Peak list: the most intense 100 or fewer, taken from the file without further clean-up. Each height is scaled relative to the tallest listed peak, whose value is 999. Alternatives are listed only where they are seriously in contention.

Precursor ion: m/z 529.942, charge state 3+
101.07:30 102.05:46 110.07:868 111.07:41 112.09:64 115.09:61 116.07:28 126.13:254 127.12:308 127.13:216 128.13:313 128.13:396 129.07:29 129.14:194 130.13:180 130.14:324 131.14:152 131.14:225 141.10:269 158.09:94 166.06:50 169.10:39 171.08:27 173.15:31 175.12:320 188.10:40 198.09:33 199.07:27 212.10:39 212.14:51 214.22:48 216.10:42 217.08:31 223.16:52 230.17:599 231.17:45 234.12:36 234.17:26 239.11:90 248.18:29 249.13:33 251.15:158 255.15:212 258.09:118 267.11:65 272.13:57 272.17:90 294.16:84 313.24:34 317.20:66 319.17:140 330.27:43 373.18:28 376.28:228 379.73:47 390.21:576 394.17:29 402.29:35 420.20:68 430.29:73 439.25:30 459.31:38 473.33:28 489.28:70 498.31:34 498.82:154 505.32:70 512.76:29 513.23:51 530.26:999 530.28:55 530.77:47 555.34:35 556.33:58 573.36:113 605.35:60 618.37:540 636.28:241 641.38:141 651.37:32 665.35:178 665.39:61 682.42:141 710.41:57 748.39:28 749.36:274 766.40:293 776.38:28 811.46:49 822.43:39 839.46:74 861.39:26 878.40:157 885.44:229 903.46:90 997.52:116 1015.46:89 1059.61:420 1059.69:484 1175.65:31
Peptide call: NTK[+229.1629]HEISEMNR
Chance of being right: 99%
Molecular formula: C62[13C]4H111N20[15N]O22S; Calculated monoisotopic mass: 1586.8038 Da; Intensity explained: 46%; Bonds covered: 7 of 10; Protein match: Keratin, type II cytoskeletal 5 (KRT5, P13647); Protein positions: 381-391; Organism: Homo sapiens; Measured neutral mass: 1586.804 Da; Order not fixed by the main ion series: N1-T2, S7-E8, M9-N10
Peak labels: imm(H) = 110.07, cleaved tag = 230.17, tag reporter = 128.13, tag reporter = 130.14, y(1) = 175.12, tag reporter = 128.13, tag reporter = 127.12, y(6) = 749.36, tag reporter = 126.13, y(5) = 636.28, tag reporter = 131.14, tag reporter = 127.13, tag reporter = 129.14, tag reporter = 130.13, y(7) = 878.40, tag reporter = 131.14, a(4) = 682.42, b(3) = 573.36, y(1)-NH3 = 158.09, y(8) = 1015.46, b(5) = 839.46, y(3) = 420.20, imm(R-NH3) = 112.09, b(3)-NH3 = 556.33, y(2)-NH3 = 272.13, b(4) = 710.41, a(5) = 811.46, imm(E) = 102.05, cleaved tag iso1 = 231.17, b(2) = 216.10, imm(H) iso1 = 111.07, a(2) = 188.10, b(5)-NH3 = 822.43, b(3)-H2O = 555.34, b(2)-H2O = 198.09, b(2)-NH3 = 199.07

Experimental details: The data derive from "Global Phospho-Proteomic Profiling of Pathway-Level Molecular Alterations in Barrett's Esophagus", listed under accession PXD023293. The sample was prepared from Homo sapiens. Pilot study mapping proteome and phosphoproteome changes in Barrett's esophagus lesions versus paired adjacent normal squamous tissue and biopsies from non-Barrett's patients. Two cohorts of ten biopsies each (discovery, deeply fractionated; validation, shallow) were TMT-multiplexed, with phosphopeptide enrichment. The sample: material: esophageal biopsy; multiplexed: Barrett's esophagus, paired adjacent normal and non-Barrett's control biopsies. The proteins had been digested by trypsin. Measured on Q Exactive HF-X. These are deconvoluted peaks, so an ion of higher charge, the precursor included, can appear at its 1+ m/z.